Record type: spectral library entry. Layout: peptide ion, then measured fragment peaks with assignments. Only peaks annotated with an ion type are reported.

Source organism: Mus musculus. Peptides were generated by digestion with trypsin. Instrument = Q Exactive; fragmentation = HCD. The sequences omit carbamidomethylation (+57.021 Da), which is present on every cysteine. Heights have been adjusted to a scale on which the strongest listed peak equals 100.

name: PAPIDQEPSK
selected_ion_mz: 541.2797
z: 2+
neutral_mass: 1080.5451
mz: [84.045,84.081,86.097,88.040,101.071,129.102,130.086,141.102,147.112,169.097,326.170,331.197,454.225,457.234,492.748,571.274,583.268,588.295,703.322,816.401,913.458]
intensity: [15.2,14.8,26.9,4.4,21.1,18.6,11.8,72.1,30.1,51.7,7.1,35.4,7.6,100.0,7.1,6.5,17.7,8.8,29.5,11.1,39.0]
assignment: ["imm(E-H2O)","imm(K-NH3)","imm(L/I)","imm(D)","imm(Q)","y1-H2O","y1-NH3","a2","y1","b2","internal-PID","y3","internal-PIDQ","y8++","y9++","y5-NH3","internal-PIDQE","y5","y6","y7","y8"]
How sure: 99%

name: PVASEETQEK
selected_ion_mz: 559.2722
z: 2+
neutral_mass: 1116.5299
mz: [84.081,102.055,129.102,130.086,143.117,147.112,169.133,171.113,197.128,217.081,258.144,268.165,276.155,337.187,355.197,359.154,386.202,387.189,404.212,505.261,510.741,550.263,616.287,634.303,745.333,763.348,850.377,903.404,921.414,1020.484]
intensity: [2.3,1.4,3.9,2.0,1.1,3.9,100.0,1.2,45.2,1.1,3.2,11.8,3.6,1.1,2.0,1.7,1.7,1.9,3.2,6.1,1.2,2.3,1.2,4.9,1.1,4.3,13.4,3.5,47.1,9.1]
assignment: ["imm(K-NH3)","imm(E)","y1-H2O","y1-NH3","internal-VA-CO","y1","a2","internal-VA","b2","internal-SE","y2-H2O","b3","y2","b4-H2O","b4","internal-ETQ","y3-H2O","y3-NH3","y3","y4","y9++","p-H2O++","y5-H2O","y5","y6-H2O","y6","y7","y8-H2O","y8","y9"]
How sure: 99%